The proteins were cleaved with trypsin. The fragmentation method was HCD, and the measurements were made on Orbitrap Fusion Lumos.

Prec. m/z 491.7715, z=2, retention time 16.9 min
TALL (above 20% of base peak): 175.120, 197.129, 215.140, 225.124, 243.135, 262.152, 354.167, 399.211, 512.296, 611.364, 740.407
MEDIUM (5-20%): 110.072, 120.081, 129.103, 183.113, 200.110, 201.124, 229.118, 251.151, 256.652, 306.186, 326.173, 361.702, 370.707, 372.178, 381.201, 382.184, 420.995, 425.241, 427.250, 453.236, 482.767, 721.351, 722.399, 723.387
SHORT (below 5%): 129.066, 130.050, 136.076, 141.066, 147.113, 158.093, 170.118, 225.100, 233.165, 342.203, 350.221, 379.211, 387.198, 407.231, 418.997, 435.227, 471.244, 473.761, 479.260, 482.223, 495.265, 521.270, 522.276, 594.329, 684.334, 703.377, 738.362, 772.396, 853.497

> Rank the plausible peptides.
* ELEVIHSR | near certain, 99%

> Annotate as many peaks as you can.
ion	m/z
imm(H)	110.072
y1-NH3+	158.093
y1+	175.120
internal EV-CO	201.124
a2+	215.140
internal HS	225.100
b2-H2O+	225.124
internal EV	229.118
b2+	243.135
internal IH	251.151
y4++	256.652
y2+	262.152
y5++	306.186
internal LEV	342.203
internal VIH	350.221
b3-H2O+	354.167
y6-H2O++	361.702
y6++	370.707
b3+	372.178
y3-H2O+	381.201
y3-NH3+	382.184
y3+	399.211
y7++	427.250
b4-H2O+	453.236
b4+	471.244
internal EVIH	479.260
precursor-H2O++	482.767
y4-NH3+	495.265
y4+	512.296
y5+	611.364
b6-H2O+	703.377
y6-H2O+	722.399
y6-NH3+	723.387
y6+	740.407
y7+	853.497

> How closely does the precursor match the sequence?
Calculated m/z 491.7694 implies an error of +4.2 ppm.

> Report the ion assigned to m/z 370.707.
The signal at m/z 370.707 corresponds to y6++, namely the last 6 residues (EVIHSR), charge 2+.